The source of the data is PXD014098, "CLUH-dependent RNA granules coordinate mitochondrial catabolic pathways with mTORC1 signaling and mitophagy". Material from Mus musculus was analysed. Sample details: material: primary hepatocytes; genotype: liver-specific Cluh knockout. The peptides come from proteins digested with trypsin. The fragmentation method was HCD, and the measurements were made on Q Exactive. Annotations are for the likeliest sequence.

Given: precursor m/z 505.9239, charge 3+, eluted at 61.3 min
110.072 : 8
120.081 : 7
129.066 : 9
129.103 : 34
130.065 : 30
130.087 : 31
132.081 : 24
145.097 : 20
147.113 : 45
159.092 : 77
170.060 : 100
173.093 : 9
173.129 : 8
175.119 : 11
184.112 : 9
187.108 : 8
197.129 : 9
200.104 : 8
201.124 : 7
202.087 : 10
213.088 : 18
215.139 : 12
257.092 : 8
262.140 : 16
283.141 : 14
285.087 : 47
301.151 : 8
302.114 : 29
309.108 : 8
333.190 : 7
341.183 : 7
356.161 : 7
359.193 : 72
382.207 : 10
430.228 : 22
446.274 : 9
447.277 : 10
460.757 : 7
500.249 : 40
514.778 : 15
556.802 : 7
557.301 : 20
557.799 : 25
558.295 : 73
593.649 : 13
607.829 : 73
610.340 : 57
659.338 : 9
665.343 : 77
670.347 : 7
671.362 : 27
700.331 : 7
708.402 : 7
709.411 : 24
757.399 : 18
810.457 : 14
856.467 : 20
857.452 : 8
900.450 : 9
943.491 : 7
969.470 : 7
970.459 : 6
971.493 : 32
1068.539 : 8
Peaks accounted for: y1-H2O 129.103 | y1-NH3 130.087 | AT-CO internal 145.097 | y1 147.113 | immonium W 159.092 | AT internal 173.093 | TV-CO internal 173.129 | VS internal 187.108 | TV internal 201.124 | PD internal 213.088 | y2 262.140 | b2 302.114 | y3-H2O 341.183 | y3 359.193 | y4 430.228 | parent-NH3³⁺ 500.249 | y10²⁺ 514.778 | y11²⁺ 558.295 | y12²⁺ 607.829 | y13²⁺ 665.343
Match: WDVSGNRATVAPDK [0.99]
Mods: none; Monoisotopic mass: 1514.7478 Da; Share of listed intensity explained: 49%; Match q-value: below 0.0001; Protein's organism: Mus musculus; Measured neutral mass: 1514.750 Da; Stretches of unproven order: G5-V10